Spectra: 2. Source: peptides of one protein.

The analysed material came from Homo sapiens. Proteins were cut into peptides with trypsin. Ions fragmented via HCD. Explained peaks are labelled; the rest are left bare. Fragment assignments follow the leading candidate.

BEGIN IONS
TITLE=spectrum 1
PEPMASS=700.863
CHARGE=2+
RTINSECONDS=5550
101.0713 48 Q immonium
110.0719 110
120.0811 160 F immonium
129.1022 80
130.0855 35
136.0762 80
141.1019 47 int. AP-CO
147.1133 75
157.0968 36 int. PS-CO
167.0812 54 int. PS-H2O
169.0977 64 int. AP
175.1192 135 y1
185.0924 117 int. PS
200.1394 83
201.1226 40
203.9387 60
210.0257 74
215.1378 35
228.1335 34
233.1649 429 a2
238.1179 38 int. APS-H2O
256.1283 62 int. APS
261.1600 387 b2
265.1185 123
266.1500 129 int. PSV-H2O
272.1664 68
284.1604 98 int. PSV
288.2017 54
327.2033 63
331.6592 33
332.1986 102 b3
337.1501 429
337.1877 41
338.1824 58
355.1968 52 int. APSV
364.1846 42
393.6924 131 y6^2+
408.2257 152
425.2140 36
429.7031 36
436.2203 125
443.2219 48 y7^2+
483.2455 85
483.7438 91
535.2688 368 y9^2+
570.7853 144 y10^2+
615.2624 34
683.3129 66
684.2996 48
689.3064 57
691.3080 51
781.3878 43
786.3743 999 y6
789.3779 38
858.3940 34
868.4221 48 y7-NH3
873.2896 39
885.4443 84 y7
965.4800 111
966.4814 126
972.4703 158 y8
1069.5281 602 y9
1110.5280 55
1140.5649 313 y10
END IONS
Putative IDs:
* FIAPSVPQQEER - secure, 99%

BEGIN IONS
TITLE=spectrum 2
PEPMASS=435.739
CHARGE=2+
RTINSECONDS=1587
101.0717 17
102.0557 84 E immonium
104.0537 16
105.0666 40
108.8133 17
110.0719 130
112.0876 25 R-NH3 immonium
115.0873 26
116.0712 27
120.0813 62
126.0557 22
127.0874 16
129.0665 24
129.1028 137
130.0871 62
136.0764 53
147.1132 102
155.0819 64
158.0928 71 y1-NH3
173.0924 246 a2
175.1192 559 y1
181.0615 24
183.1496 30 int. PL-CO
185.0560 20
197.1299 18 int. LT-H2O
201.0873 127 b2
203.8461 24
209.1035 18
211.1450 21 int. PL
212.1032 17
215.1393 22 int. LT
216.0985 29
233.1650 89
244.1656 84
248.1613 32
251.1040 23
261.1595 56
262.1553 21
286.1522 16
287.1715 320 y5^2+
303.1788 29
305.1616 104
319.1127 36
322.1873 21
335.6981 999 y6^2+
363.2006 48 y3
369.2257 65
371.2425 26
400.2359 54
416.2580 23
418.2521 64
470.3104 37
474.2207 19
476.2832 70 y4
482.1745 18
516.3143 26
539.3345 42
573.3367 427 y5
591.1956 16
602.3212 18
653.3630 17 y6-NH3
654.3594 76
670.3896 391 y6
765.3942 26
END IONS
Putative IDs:
* AEPPLTSR - secure, 99%

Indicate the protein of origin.
Coiled-coil domain-containing protein 141 (CCDC141, Q6ZP82).